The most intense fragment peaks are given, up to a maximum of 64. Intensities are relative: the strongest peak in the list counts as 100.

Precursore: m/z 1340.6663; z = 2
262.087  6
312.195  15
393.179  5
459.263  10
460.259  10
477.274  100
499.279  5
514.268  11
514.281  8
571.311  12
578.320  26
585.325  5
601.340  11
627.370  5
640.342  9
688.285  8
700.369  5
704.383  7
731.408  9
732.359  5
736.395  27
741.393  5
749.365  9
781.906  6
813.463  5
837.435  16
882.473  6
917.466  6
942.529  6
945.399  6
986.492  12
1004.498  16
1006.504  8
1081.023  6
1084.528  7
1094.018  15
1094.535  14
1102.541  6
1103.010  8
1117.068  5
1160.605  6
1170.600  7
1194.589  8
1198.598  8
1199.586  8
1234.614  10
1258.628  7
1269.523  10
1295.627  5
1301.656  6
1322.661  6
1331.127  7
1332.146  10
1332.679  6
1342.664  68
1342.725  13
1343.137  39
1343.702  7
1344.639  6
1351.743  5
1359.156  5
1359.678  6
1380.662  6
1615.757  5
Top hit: LLC[+71.0371]SITGGTSPAQWEDITGTTPLTF
P(correct): 90%
Formula: C119H186N28O40S
Precursor mass error: +2.9 ppm
Cleavages seen: 10 of 24
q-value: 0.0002
Protein: Ankyrin-3 (ANK3, Q12955)
Residues whose order the peaks leave open: L1-I5, T6-T9, P11-Q13, D16-I17, G19-T20, P22-F25
Labelled peaks:
- 477.274: y4
- 578.320: y5
- 736.395: y7
- 837.435: y8
- 1194.589: y11
- 1380.662: y12
- 601.340: b5
- 917.466: b9
- 1004.498: b10
- 1615.757: b15
- 459.263: y4-H2O
- 741.393: b7-H2O
- 986.492: b10-H2O
- 1332.146: precursor-NH3++

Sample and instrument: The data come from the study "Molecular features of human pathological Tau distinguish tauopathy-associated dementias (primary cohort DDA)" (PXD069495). Sample origin: Homo sapiens. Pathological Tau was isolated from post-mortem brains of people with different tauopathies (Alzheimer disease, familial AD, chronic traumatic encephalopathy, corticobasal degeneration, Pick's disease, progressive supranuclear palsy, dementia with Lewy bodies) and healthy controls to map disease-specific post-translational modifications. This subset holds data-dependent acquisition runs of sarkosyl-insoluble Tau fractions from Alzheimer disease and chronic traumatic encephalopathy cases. Experimental condition: material: cerebral cortex; clinical group: chronic traumatic encephalopathy; extract: sarkosyl-insoluble fraction. The digest was prepared with trypsin. Instrument of acquisition: timsTOF Pro.